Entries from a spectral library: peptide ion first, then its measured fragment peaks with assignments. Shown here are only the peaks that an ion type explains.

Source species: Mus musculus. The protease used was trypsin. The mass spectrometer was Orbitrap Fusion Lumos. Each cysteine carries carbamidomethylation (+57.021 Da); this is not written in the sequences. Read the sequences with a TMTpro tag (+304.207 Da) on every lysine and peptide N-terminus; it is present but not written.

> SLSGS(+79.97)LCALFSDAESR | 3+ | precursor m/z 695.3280
<pre>
120.080|0.21 [immonium F]
175.119|0.10 [y1]
204.080|0.04 [int(CA-CO)]
232.075|0.05 [int(CA)]
245.124|0.05 [y2-NH3]
262.150|0.26 [y2]
274.103|0.03 [int(SDA)]
305.214|0.08 [tag ion]
345.158|0.04 [int(LCA)]
350.134|0.04 [int(FSD)]
391.193|0.03 [y3]
392.244|0.17 [b1]
462.230|0.36 [y4]
505.330|0.23 [b2]
574.353|0.03 [b3-H2O]
577.257|0.13 [y5]
592.362|0.29 [b3]
649.383|0.11 [b4]
664.289|0.53 [y6]
718.405|0.42 [b5-H3PO4]
793.347|0.06 [y7-H2O]
811.357|1.00 [y7]
831.489|0.80 [b6-H3PO4]
924.441|0.49 [y8]
977.469|0.03 [y9-H2O]
991.520|0.22 [b7-H3PO4]
995.478|0.37 [y9]
1062.556|0.14 [b8-H3PO4]
1155.509|0.15 [y10]
</pre>
Assignment confidence: almost certain